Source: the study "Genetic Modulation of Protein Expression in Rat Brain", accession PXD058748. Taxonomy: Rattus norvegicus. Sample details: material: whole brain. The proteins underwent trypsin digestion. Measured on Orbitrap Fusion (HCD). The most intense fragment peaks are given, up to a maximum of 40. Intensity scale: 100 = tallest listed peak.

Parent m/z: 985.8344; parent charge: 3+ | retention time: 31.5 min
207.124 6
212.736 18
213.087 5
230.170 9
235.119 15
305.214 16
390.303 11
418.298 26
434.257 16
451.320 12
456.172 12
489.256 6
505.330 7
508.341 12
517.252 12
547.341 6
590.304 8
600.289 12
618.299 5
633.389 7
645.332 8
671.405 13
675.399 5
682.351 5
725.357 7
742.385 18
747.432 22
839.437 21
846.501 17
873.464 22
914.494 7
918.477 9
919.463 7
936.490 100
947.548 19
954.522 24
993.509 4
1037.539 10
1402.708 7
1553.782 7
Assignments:
645.332,y(7)+
742.385,y(8)+
839.437,y(9)+
936.490,y(10)+
1037.539,y(11)+
1553.782,y(17)+
418.298,b(1)+
505.330,b(2)+
633.389,b(3)+
747.432,b(4)+
846.501,b(5)+
947.548,b(6)+
1402.708,b(10)+
725.357,y(8)-NH3+
918.477,y(10)-H2O+
919.463,y(10)-NH3+
390.303,a(1)+
207.124,int. PH-CO
213.087,int. PD
235.119,int. PH
456.172,int. PDQD
517.252,int. PAGGPH
305.214,intact tag
What it could be:
#1 [TMTpro]-ISQNVTPDQDPAGGPHTPPPPGTAGSR: 0.90
Molecular formula: C120[13C]7H200N36[15N]2O43
Calculated mass: 2954.4807 Da
Bonds covered: 12 of 26
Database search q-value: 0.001
Neutral mass: 2954.481 Da